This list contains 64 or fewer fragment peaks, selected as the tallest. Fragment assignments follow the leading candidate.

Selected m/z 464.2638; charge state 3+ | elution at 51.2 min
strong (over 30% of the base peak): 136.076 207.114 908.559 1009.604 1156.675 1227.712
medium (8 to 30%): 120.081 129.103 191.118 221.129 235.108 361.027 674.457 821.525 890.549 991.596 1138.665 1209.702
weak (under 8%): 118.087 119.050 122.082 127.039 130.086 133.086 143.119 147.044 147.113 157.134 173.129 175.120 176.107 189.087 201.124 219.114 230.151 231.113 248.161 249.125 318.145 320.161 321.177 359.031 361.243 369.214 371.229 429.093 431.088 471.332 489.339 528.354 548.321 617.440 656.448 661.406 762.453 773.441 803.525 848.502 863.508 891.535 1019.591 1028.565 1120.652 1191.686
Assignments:
147.113,y1 +K
248.161,y2 +T
361.243,y3 +L
489.339,y4 +K
617.440,y5 +K
674.457,y6 +G
821.525,y7 +F
908.559,y8 +S
1009.604,y9 +T
1156.675,y10 +F
1227.712,y11 +A
235.108,b2 +YA
129.103,y1-H2O
130.086,y1-NH3
230.151,y2-H2O
471.332,y4-H2O
656.448,y6-H2O
890.549,y8-H2O
891.535,y8-NH3
991.596,y9-H2O
1138.665,y10-H2O
1209.702,y11-H2O
207.114,a2
189.087,int. TS
191.118,int. AF-CO
219.114,int. AF
221.129,int. FT-CO
231.113,int. FT-H2O
249.125,int. FT
320.161,int. AFT
120.081,F immonium
136.076,Y immonium
Best hit: YAFTSFGKKLTK
Confidence: 99%
Chemical formula: C67H103N15O17
Monoisotopic mass: 1389.7656 Da
Matched intensity: 84%
Cleavages seen: 11 of 11
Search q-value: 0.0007
Neutral mass: 1389.770 Da
Stretches of unproven order: none

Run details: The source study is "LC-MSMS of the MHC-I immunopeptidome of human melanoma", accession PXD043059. Organism(s): Homo sapiens. Recorded for this sample: extract: MHC class I immunoprecipitated peptides. No protease was used to prepare these peptides. The peptides were measured on orbitrap.